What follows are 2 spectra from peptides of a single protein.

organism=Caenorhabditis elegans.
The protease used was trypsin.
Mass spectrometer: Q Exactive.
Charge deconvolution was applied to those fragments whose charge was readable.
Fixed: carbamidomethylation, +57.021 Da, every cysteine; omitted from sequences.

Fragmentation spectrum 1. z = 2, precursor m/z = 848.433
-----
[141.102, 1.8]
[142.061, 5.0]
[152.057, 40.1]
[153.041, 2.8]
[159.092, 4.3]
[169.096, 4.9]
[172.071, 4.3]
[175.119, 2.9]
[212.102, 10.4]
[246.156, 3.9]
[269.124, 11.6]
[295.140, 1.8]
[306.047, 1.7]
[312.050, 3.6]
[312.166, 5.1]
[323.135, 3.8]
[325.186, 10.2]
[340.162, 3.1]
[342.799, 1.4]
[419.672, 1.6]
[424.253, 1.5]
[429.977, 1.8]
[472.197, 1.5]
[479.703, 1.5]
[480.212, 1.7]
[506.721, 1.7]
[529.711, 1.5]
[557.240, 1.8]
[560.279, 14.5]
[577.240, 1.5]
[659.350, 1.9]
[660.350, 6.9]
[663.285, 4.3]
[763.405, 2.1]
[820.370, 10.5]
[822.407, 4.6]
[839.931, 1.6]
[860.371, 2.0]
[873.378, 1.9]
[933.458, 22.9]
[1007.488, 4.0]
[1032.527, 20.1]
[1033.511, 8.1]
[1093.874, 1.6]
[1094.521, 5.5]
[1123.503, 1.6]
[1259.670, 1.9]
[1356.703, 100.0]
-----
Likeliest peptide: GNPAPNIVLCNQAATR [99%]
Ions assigned:
-----
[141.102, 1.8] <internal PA-28>
[142.061, 5.0] <unassigned>
[152.057, 40.1] <unassigned>
[153.041, 2.8] <unassigned>
[159.092, 4.3] <unassigned>
[169.096, 4.9] <internal PA>
[172.071, 4.3] <b2>
[175.119, 2.9] <y1>
[212.102, 10.4] <internal NP>
[246.156, 3.9] <unassigned>
[269.124, 11.6] <b3>
[295.140, 1.8] <unassigned>
[306.047, 1.7] <unassigned>
[312.050, 3.6] <unassigned>
[312.166, 5.1] <a4>
[323.135, 3.8] <b4-17>
[325.186, 10.2] <internal PNI>
[340.162, 3.1] <b4>
[342.799, 1.4] <unassigned>
[419.672, 1.6] <unassigned>
[424.253, 1.5] <internal PNIV>
[429.977, 1.8] <unassigned>
[472.197, 1.5] <unassigned>
[479.703, 1.5] <unassigned>
[480.212, 1.7] <unassigned>
[506.721, 1.7] <unassigned>
[529.711, 1.5] <unassigned>
[557.240, 1.8] <unassigned>
[560.279, 14.5] <unassigned>
[577.240, 1.5] <unassigned>
[659.350, 1.9] <unassigned>
[660.350, 6.9] <y6>
[663.285, 4.3] <unassigned>
[763.405, 2.1] <b8>
[820.370, 10.5] <y7>
[822.407, 4.6] <unassigned>
[839.931, 1.6] <precursor-17^2>
[860.371, 2.0] <unassigned>
[873.378, 1.9] <unassigned>
[933.458, 22.9] <y8>
[1007.488, 4.0] <unassigned>
[1032.527, 20.1] <y9>
[1033.511, 8.1] <unassigned>
[1093.874, 1.6] <unassigned>
[1094.521, 5.5] <unassigned>
[1123.503, 1.6] <unassigned>
[1259.670, 1.9] <unassigned>
[1356.703, 100.0] <y12>
-----

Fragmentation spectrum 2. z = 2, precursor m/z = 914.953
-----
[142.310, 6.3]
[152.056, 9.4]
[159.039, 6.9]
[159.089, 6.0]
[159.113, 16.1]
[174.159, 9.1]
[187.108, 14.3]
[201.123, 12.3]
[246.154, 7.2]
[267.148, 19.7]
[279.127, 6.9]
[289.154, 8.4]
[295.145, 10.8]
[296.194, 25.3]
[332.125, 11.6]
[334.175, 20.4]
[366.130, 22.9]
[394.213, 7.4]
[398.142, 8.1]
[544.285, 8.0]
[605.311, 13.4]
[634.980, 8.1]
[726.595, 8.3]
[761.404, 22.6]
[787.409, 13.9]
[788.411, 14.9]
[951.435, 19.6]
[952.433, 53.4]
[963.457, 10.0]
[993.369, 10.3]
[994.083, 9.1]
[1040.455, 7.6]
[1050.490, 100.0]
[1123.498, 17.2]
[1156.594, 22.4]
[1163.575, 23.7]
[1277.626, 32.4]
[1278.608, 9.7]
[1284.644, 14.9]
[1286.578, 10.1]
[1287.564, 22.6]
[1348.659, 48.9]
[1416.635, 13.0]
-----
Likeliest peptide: SVFFANISSDGVEVETK [99%]
Ions assigned:
-----
[142.310, 6.3] <unassigned>
[152.056, 9.4] <unassigned>
[159.039, 6.9] <unassigned>
[159.089, 6.0] <unassigned>
[159.113, 16.1] <a2>
[174.159, 9.1] <unassigned>
[187.108, 14.3] <b2>
[201.123, 12.3] <internal IS>
[246.154, 7.2] <unassigned>
[267.148, 19.7] <internal FF-28>
[279.127, 6.9] <unassigned>
[289.154, 8.4] <unassigned>
[295.145, 10.8] <internal FF>
[296.194, 25.3] <unassigned>
[332.125, 11.6] <unassigned>
[334.175, 20.4] <b3>
[366.130, 22.9] <unassigned>
[394.213, 7.4] <internal VFF>
[398.142, 8.1] <unassigned>
[544.285, 8.0] <unassigned>
[605.311, 13.4] <y5>
[634.980, 8.1] <unassigned>
[726.595, 8.3] <unassigned>
[761.404, 22.6] <y7>
[787.409, 13.9] <unassigned>
[788.411, 14.9] <unassigned>
[951.435, 19.6] <unassigned>
[952.433, 53.4] <unassigned>
[963.457, 10.0] <y9>
[993.369, 10.3] <unassigned>
[994.083, 9.1] <unassigned>
[1040.455, 7.6] <unassigned>
[1050.490, 100.0] <y10>
[1123.498, 17.2] <unassigned>
[1156.594, 22.4] <unassigned>
[1163.575, 23.7] <y11>
[1277.626, 32.4] <y12>
[1278.608, 9.7] <unassigned>
[1284.644, 14.9] <unassigned>
[1286.578, 10.1] <unassigned>
[1287.564, 22.6] <unassigned>
[1348.659, 48.9] <y13>
[1416.635, 13.0] <unassigned>
-----

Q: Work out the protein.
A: Mediator of RNA polymerase II transcription subunit 17 (mdt-17, Q9NAL4).

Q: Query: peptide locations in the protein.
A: SVFFANISSDGVEVETK (519-535), GNPAPNIVLCNQAATR (592-607).

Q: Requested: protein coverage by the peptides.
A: 33 of the 667 residues, or 5%.